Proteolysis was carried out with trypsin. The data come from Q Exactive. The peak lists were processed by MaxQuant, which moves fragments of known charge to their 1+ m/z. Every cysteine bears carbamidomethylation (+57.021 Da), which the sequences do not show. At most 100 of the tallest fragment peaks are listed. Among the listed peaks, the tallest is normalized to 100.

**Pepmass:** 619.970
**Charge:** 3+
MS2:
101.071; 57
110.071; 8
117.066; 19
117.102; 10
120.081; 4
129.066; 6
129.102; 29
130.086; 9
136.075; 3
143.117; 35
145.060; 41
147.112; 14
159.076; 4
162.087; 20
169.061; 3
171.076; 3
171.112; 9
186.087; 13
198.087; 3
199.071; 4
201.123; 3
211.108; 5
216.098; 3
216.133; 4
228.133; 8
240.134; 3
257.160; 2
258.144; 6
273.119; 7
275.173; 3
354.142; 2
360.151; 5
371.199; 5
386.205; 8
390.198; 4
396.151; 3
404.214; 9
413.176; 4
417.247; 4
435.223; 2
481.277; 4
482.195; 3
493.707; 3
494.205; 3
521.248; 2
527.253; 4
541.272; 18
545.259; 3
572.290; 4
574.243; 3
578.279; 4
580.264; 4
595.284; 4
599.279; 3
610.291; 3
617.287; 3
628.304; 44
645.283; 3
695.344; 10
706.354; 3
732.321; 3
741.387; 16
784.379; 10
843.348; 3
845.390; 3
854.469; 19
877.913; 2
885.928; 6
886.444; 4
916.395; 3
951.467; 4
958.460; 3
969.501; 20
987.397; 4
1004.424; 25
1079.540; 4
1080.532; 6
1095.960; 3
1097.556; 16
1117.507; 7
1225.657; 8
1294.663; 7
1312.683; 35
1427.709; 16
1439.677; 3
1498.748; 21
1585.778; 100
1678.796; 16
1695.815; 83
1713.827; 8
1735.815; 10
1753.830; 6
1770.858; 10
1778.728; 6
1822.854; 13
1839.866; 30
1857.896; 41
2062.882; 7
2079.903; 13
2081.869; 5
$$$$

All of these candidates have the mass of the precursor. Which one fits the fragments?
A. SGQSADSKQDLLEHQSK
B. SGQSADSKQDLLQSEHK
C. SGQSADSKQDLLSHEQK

C = SGQSADSKQDLLSHEQK.

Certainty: secure
Fragment ions:
101.07 → immonium Q
110.07 → immonium H
117.07 → a2
129.10 → y1-H2O
130.09 → y1-NH3
145.06 → b2
147.11 → y1
159.08 → internal SA
186.09 → internal GQ
198.09 → internal QS-H2O
201.12 → internal LS
216.10 → internal QS
216.13 → internal SK
257.16 → y2-H2O
258.14 → y2-NH3
273.12 → b3
275.17 → y2
354.14 → internal SHE
360.15 → b4
371.20 → y6 2+
386.21 → y3-H2O
404.21 → y3
413.18 → b5-H2O
482.20 → internal SHEQ
493.71 → b10-H2O 2+
494.21 → b10-NH3 2+
541.27 → y4
610.29 → y5-H2O
628.30 → y5
741.39 → y6
784.38 → y14-H2O 2+
854.47 → y7
885.93 → y16 2+
969.50 → y8
987.40 → b10-NH3
1004.42 → b10
1079.54 → y9-H2O
1080.53 → y9-NH3
1097.56 → y9
1117.51 → b11
1225.66 → y10
1294.66 → y11-H2O
1312.68 → y11
1427.71 → y12
1498.75 → y13
1585.78 → y14
1695.82 → y15-H2O
1713.83 → y15
1753.83 → y16-NH3
1770.86 → y16
1857.90 → precursor